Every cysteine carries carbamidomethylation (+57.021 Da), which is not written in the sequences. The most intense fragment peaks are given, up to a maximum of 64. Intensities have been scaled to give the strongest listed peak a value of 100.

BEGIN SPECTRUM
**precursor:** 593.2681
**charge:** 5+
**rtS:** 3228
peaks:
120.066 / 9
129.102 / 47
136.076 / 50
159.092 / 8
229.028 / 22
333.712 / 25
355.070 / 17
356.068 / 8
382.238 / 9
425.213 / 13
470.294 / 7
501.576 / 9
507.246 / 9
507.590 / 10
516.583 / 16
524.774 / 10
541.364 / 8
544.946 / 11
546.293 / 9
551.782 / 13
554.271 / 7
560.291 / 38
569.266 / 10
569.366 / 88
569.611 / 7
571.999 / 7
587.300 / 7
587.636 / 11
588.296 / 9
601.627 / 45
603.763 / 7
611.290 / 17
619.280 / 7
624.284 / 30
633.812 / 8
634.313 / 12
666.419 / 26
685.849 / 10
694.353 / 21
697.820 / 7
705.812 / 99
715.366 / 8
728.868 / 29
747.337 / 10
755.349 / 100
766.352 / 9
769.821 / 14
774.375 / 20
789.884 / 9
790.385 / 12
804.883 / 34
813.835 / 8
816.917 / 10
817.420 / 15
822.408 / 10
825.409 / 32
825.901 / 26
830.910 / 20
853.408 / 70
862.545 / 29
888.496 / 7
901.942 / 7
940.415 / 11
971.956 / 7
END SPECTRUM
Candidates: {"KEIRTQYEAM(ox)ASSNMHEAEEWYRS": "90%"}
Molecular formula: C125H188N36O44S2
Calculated monoisotopic mass: 2961.3022 Da
Mass error: +0.7 ppm
Cleavages seen: 8 of 23
From protein: Glial fibrillary acidic protein (GFAP, P14136)
Species: Homo sapiens
Precursor neutral mass: 2961.304 Da
Stretches of unproven order: K1-E8, A11-S12, S13-M15, H16-E17, A18-E20, Y22-S24
Fragment ions: 136.076 is Imm-Y | 560.291 is b9(2+) | 611.290 is y4 | 769.821 is y12(2+) | 425.213 is y3 | 551.782 is b9-NH3(2+) | 940.415 is y7 | 524.774 is b8(2+) | 159.092 is Imm-W | 633.812 is b10(2+) | 603.763 is y9(2+)

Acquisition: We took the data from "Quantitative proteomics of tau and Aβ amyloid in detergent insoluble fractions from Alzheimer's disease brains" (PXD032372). Sample origin: Homo sapiens. Experimental condition: material: frontal cortex; clinical group: Alzheimer's disease. Digest: Lys-N. The spectra come from Orbitrap Eclipse, and fragmentation was by HCD.